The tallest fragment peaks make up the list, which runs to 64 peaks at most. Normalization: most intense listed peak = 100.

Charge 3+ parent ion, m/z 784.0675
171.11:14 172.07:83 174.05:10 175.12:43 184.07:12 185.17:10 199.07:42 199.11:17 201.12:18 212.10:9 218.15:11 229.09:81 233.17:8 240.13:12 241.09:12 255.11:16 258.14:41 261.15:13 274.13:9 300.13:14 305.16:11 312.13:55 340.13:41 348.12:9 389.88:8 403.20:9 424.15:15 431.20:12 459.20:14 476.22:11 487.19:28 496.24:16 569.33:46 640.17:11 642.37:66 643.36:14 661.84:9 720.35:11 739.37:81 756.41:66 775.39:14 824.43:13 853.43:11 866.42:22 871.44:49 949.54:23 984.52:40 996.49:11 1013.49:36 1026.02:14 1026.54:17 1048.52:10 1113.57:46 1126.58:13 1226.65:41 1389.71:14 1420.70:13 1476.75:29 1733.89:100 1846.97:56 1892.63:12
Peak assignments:
175.12	y(1) +R
642.37	y(6)
756.41	y(7) +N
871.44	y(8) +D
984.52	y(9) +L
1113.57	y(10) +E
1226.65	y(11) +L
1389.71	y(12) +Y
1476.75	y(13) +S
1733.89	y(16) +SGL
1846.97	y(17) +I
1026.02	y(19)++ +GF
172.07	b(2) +[Carbamidomethyl]-GG
229.09	b(3) +G
300.13	b(4) +A
853.43	y(8)-H2O
171.11	internal GL
201.12	internal IS
212.10	internal NP
240.13	internal ISG-H2O
258.14	internal ISG
Candidates: {"[Carbamidomethyl]-GGGAGFISGLSYLELDNPAGNKR": "more likely than not, 65%"}

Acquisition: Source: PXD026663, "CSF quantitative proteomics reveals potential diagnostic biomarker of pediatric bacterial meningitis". The biological source of the sample is Homo sapiens. Sample details: material: cerebrospinal fluid. The protease used was trypsin. Run on Q Exactive. Fragment peaks have been charge-reduced to 1+ wherever their charge could be determined.